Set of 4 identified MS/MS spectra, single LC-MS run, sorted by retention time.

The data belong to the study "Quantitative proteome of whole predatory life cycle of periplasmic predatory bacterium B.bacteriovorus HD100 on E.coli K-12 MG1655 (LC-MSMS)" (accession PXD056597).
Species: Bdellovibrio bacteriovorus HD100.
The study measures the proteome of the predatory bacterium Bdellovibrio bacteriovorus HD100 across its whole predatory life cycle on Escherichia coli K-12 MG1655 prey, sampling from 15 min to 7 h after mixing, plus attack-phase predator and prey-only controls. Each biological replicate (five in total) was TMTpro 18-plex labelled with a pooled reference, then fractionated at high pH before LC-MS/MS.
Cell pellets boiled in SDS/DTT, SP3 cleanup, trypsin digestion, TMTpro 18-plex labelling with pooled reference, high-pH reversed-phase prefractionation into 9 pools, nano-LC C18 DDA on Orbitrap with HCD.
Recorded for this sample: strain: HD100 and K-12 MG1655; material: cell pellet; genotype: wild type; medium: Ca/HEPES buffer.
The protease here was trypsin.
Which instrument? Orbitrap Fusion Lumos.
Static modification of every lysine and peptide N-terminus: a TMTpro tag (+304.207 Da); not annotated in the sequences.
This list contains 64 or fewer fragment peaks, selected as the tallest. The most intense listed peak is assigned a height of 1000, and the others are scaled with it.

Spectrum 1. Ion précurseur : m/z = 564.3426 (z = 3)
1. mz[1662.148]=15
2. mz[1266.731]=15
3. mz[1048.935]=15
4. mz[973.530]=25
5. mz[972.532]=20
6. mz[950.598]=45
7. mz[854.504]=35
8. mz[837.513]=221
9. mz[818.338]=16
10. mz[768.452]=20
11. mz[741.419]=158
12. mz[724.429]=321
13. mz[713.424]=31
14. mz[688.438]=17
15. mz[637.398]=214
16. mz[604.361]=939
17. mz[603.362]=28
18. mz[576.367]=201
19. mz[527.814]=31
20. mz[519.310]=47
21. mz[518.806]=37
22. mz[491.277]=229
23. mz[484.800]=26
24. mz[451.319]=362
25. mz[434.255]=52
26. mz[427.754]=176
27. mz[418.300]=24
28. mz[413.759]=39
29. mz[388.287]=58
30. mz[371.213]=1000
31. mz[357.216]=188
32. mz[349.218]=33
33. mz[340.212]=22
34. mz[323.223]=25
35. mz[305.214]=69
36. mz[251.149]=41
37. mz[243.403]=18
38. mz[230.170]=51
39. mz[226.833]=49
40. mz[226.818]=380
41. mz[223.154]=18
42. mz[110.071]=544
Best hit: EGIHLLSWK (secure)
Assigned peaks:
1. mz[1662.148]=15 [unassigned]
2. mz[1266.731]=15 [unassigned]
3. mz[1048.935]=15 [unassigned]
4. mz[973.530]=25 [unassigned]
5. mz[972.532]=20 [unassigned]
6. mz[950.598]=45 [y5]
7. mz[854.504]=35 [b5]
8. mz[837.513]=221 [y4]
9. mz[818.338]=16 [unassigned]
10. mz[768.452]=20 [unassigned]
11. mz[741.419]=158 [b4]
12. mz[724.429]=321 [y3]
13. mz[713.424]=31 [a4]
14. mz[688.438]=17 [unassigned]
15. mz[637.398]=214 [y2]
16. mz[604.361]=939 [b3]
17. mz[603.362]=28 [unassigned]
18. mz[576.367]=201 [a3]
19. mz[527.814]=31 [b7²⁺]
20. mz[519.310]=47 [b7-H2O²⁺+i]
21. mz[518.806]=37 [b7-H2O²⁺]
22. mz[491.277]=229 [b2]
23. mz[484.800]=26 [unassigned]
24. mz[451.319]=362 [y1]
25. mz[434.255]=52 [b1]
26. mz[427.754]=176 [b5²⁺]
27. mz[418.300]=24 [unassigned]
28. mz[413.759]=39 [unassigned]
29. mz[388.287]=58 [unassigned]
30. mz[371.213]=1000 [b4²⁺]
31. mz[357.216]=188 [unassigned]
32. mz[349.218]=33 [unassigned]
33. mz[340.212]=22 [unassigned]
34. mz[323.223]=25 [unassigned]
35. mz[305.214]=69 [tag ion]
36. mz[251.149]=41 [int IH]
37. mz[243.403]=18 [unassigned]
38. mz[230.170]=51 [unassigned]
39. mz[226.833]=49 [unassigned]
40. mz[226.818]=380 [unassigned]
41. mz[223.154]=18 [int IH-CO]
42. mz[110.071]=544 [Imm-H]

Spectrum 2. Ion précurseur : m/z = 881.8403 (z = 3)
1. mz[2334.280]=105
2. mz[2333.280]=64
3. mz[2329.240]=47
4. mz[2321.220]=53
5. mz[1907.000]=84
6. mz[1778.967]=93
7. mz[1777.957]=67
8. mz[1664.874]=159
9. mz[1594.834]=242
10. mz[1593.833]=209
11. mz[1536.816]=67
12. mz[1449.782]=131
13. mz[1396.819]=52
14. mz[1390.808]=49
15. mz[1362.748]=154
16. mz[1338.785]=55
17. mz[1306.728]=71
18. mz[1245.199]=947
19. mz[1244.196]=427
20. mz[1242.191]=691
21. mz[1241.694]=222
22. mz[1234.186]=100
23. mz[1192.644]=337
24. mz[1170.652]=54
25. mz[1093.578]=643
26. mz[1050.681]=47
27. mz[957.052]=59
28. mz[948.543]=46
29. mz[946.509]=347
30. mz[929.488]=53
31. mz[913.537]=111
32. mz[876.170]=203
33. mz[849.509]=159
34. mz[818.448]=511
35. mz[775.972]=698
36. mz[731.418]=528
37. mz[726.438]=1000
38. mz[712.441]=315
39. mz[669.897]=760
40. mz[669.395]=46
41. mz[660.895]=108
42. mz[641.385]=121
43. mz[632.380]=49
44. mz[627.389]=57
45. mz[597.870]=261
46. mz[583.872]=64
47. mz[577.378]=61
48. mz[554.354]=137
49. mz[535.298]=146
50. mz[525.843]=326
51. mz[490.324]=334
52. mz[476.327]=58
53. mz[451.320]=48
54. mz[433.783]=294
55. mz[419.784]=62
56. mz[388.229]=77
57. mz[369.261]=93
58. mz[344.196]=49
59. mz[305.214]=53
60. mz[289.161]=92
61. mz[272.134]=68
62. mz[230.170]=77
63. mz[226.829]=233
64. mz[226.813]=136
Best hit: KELAGSSGLVFQSPVFVNR (secure)
Assigned peaks:
1. mz[2334.280]=105 [unassigned]
2. mz[2333.280]=64 [unassigned]
3. mz[2329.240]=47 [unassigned]
4. mz[2321.220]=53 [unassigned]
5. mz[1907.000]=84 [y18]
6. mz[1778.967]=93 [y17+i]
7. mz[1777.957]=67 [y17]
8. mz[1664.874]=159 [y16]
9. mz[1594.834]=242 [y15+i]
10. mz[1593.833]=209 [y15]
11. mz[1536.816]=67 [y14]
12. mz[1449.782]=131 [y13]
13. mz[1396.819]=52 [unassigned]
14. mz[1390.808]=49 [unassigned]
15. mz[1362.748]=154 [y12]
16. mz[1338.785]=55 [b8]
17. mz[1306.728]=71 [unassigned]
18. mz[1245.199]=947 [unassigned]
19. mz[1244.196]=427 [unassigned]
20. mz[1242.191]=691 [unassigned]
21. mz[1241.694]=222 [unassigned]
22. mz[1234.186]=100 [unassigned]
23. mz[1192.644]=337 [y10]
24. mz[1170.652]=54 [unassigned]
25. mz[1093.578]=643 [y9]
26. mz[1050.681]=47 [b4]
27. mz[957.052]=59 [b13²⁺]
28. mz[948.543]=46 [b13-NH3²⁺]
29. mz[946.509]=347 [y8]
30. mz[929.488]=53 [y8-NH3]
31. mz[913.537]=111 [b12²⁺]
32. mz[876.170]=203 [p-NH3³⁺]
33. mz[849.509]=159 [b11²⁺]
34. mz[818.448]=511 [y7]
35. mz[775.972]=698 [b10²⁺]
36. mz[731.418]=528 [y6]
37. mz[726.438]=1000 [b9²⁺]
38. mz[712.441]=315 [unassigned]
39. mz[669.897]=760 [b8²⁺]
40. mz[669.395]=46 [unassigned]
41. mz[660.895]=108 [b8-H2O²⁺]
42. mz[641.385]=121 [b7²⁺]
43. mz[632.380]=49 [b7-H2O²⁺]
44. mz[627.389]=57 [unassigned]
45. mz[597.870]=261 [b6²⁺]
46. mz[583.872]=64 [unassigned]
47. mz[577.378]=61 [unassigned]
48. mz[554.354]=137 [b5²⁺]
49. mz[535.298]=146 [y4]
50. mz[525.843]=326 [b4²⁺]
51. mz[490.324]=334 [b3²⁺]
52. mz[476.327]=58 [unassigned]
53. mz[451.320]=48 [unassigned]
54. mz[433.783]=294 [b2²⁺]
55. mz[419.784]=62 [unassigned]
56. mz[388.229]=77 [y3]
57. mz[369.261]=93 [b1²⁺]
58. mz[344.196]=49 [int PVF]
59. mz[305.214]=53 [tag ion]
60. mz[289.161]=92 [y2]
61. mz[272.134]=68 [y2-NH3]
62. mz[230.170]=77 [unassigned]
63. mz[226.829]=233 [unassigned]
64. mz[226.813]=136 [unassigned]

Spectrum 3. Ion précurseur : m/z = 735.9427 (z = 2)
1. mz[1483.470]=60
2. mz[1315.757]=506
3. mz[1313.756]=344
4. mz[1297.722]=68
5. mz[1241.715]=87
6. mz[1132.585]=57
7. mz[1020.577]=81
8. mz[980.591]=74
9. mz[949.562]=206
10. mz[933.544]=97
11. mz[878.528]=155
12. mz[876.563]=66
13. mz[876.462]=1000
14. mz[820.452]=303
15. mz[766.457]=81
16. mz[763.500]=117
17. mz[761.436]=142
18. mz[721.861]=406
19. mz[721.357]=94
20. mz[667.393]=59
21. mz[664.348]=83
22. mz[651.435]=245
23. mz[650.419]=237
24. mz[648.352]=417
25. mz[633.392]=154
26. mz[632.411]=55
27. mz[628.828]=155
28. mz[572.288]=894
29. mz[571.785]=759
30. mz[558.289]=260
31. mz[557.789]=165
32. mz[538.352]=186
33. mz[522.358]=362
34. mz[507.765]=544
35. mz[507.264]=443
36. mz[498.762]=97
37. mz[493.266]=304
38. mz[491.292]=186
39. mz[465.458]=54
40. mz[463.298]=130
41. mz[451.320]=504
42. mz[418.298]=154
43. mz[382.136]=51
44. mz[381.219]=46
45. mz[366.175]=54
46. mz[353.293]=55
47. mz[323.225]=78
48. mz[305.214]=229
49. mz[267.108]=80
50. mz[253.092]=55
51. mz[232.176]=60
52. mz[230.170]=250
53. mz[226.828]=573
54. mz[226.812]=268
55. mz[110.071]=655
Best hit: WTLDLSK (probable)
Assigned peaks:
1. mz[1483.470]=60 [unassigned]
2. mz[1315.757]=506 [unassigned]
3. mz[1313.756]=344 [unassigned]
4. mz[1297.722]=68 [unassigned]
5. mz[1241.715]=87 [unassigned]
6. mz[1132.585]=57 [unassigned]
7. mz[1020.577]=81 [b6]
8. mz[980.591]=74 [y6]
9. mz[949.562]=206 [unassigned]
10. mz[933.544]=97 [b5]
11. mz[878.528]=155 [unassigned]
12. mz[876.563]=66 [unassigned]
13. mz[876.462]=1000 [unassigned]
14. mz[820.452]=303 [b4]
15. mz[766.457]=81 [y4]
16. mz[763.500]=117 [unassigned]
17. mz[761.436]=142 [unassigned]
18. mz[721.861]=406 [unassigned]
19. mz[721.357]=94 [unassigned]
20. mz[667.393]=59 [unassigned]
21. mz[664.348]=83 [unassigned]
22. mz[651.435]=245 [y3]
23. mz[650.419]=237 [unassigned]
24. mz[648.352]=417 [unassigned]
25. mz[633.392]=154 [unassigned]
26. mz[632.411]=55 [unassigned]
27. mz[628.828]=155 [unassigned]
28. mz[572.288]=894 [unassigned]
29. mz[571.785]=759 [unassigned]
30. mz[558.289]=260 [unassigned]
31. mz[557.789]=165 [unassigned]
32. mz[538.352]=186 [y2]
33. mz[522.358]=362 [unassigned]
34. mz[507.765]=544 [unassigned]
35. mz[507.264]=443 [unassigned]
36. mz[498.762]=97 [unassigned]
37. mz[493.266]=304 [unassigned]
38. mz[491.292]=186 [b1]
39. mz[465.458]=54 [unassigned]
40. mz[463.298]=130 [a1]
41. mz[451.320]=504 [y1]
42. mz[418.298]=154 [unassigned]
43. mz[382.136]=51 [unassigned]
44. mz[381.219]=46 [unassigned]
45. mz[366.175]=54 [unassigned]
46. mz[353.293]=55 [unassigned]
47. mz[323.225]=78 [unassigned]
48. mz[305.214]=229 [tag ion]
49. mz[267.108]=80 [unassigned]
50. mz[253.092]=55 [unassigned]
51. mz[232.176]=60 [unassigned]
52. mz[230.170]=250 [unassigned]
53. mz[226.828]=573 [unassigned]
54. mz[226.812]=268 [unassigned]
55. mz[110.071]=655 [unassigned]
Further peaks fit a co-eluting peptide: IDDIDHEIADLQAK, 3+, precursor 735.41. Ions: 522.36 is y2, 648.35 is b3, 650.42 is y3, 761.44 is b4, 763.50 is y4, 876.46 is b5, 878.53 is y5, 949.56 is y6

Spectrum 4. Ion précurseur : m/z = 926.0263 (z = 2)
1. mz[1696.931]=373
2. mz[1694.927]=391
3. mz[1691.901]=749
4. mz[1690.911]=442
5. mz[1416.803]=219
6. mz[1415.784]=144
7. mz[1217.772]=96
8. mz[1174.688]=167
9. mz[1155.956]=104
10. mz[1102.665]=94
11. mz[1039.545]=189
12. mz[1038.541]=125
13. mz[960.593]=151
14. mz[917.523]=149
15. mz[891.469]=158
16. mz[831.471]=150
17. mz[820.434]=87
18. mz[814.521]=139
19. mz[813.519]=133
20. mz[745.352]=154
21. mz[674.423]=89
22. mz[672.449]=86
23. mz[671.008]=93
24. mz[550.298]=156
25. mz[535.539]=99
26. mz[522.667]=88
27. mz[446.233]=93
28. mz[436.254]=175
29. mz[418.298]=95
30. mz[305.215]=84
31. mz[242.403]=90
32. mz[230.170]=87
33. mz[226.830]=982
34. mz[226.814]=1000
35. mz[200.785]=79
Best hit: MNQAAAFPLIITTR (probable)
Assigned peaks:
1. mz[1696.931]=373 [unassigned]
2. mz[1694.927]=391 [unassigned]
3. mz[1691.901]=749 [unassigned]
4. mz[1690.911]=442 [unassigned]
5. mz[1416.803]=219 [unassigned]
6. mz[1415.784]=144 [y13]
7. mz[1217.772]=96 [unassigned]
8. mz[1174.688]=167 [unassigned]
9. mz[1155.956]=104 [unassigned]
10. mz[1102.665]=94 [y10]
11. mz[1039.545]=189 [unassigned]
12. mz[1038.541]=125 [b7]
13. mz[960.593]=151 [y8]
14. mz[917.523]=149 [p-NH3²⁺]
15. mz[891.469]=158 [b6]
16. mz[831.471]=150 [unassigned]
17. mz[820.434]=87 [b5]
18. mz[814.521]=139 [y7+i]
19. mz[813.519]=133 [y7]
20. mz[745.352]=154 [unassigned]
21. mz[674.423]=89 [unassigned]
22. mz[672.449]=86 [unassigned]
23. mz[671.008]=93 [unassigned]
24. mz[550.298]=156 [b2]
25. mz[535.539]=99 [unassigned]
26. mz[522.667]=88 [unassigned]
27. mz[446.233]=93 [unassigned]
28. mz[436.254]=175 [b1]
29. mz[418.298]=95 [unassigned]
30. mz[305.215]=84 [tag ion]
31. mz[242.403]=90 [unassigned]
32. mz[230.170]=87 [unassigned]
33. mz[226.830]=982 [unassigned]
34. mz[226.814]=1000 [unassigned]
35. mz[200.785]=79 [unassigned]